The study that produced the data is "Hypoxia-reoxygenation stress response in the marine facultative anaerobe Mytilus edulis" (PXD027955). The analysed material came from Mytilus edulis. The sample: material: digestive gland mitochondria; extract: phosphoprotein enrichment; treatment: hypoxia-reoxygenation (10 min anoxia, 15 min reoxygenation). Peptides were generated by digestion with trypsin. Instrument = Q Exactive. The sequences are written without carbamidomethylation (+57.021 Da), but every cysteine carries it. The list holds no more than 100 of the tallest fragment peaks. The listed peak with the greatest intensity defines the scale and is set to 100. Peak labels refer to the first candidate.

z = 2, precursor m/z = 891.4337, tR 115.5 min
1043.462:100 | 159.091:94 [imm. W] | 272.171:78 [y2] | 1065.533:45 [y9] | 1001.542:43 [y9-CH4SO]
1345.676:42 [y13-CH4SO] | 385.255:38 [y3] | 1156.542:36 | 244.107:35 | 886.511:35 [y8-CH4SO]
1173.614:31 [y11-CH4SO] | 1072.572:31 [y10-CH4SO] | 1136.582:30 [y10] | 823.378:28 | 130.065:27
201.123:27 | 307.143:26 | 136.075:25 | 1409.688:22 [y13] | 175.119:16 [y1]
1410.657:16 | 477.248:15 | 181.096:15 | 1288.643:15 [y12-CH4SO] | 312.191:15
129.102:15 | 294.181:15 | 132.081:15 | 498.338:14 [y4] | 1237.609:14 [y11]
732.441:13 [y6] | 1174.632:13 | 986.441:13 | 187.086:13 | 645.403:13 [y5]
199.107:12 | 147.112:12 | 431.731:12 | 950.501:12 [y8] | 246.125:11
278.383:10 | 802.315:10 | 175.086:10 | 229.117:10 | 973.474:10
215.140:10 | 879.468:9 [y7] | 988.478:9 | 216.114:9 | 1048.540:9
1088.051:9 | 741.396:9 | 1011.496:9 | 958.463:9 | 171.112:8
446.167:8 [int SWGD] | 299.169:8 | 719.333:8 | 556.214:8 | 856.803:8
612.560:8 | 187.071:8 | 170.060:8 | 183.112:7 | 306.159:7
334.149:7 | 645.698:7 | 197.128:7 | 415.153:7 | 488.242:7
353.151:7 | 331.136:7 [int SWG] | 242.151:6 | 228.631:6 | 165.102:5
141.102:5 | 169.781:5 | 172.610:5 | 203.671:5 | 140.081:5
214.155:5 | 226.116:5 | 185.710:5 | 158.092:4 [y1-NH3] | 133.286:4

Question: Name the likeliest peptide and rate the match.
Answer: {"VSWGDTADAM[+15.9949]SFIIPR": "confident"}

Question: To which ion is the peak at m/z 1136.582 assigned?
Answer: Peak at m/z 1136.582, assigned y10: the last 10 residues (ADAMSFIIPR), charge 1+.

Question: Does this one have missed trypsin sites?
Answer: No site was missed.

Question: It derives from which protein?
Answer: Gamma-secretase subunit PEN-2 (MEDL_50273, A0A8S3TW81), residues 465 to 480.

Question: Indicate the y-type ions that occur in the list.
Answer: y1, y2, y3, y4, y5, y6, y7, y8, y9, y10, y11 and y13.